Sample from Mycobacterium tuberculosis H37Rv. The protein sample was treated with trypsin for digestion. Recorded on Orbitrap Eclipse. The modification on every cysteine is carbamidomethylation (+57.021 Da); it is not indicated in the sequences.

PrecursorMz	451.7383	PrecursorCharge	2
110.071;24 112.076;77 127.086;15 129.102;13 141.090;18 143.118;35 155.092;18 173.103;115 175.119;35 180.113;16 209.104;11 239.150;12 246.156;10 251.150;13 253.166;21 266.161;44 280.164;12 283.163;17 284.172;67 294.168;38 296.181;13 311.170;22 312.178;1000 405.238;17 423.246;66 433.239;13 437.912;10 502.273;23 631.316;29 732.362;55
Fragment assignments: y1 +R = 175.119, y2 +A = 246.156, y4 +QQ = 502.273, y5 +E = 631.316, y6 +T = 732.362, a2 = 143.118
Best hit: GLTEQQAR, probability 90%
Formula: C36H63N13O14
Precursor mass error: +0.3 ppm
Intensity explained: 10%
Backbone bonds with an ion: 5 of 7
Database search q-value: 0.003
From protein: Dihydrolipoyl dehydrogenase (lpdC, P9WHH9)
Neutral mass: 901.462 Da
Termini: one end was not made by the enzyme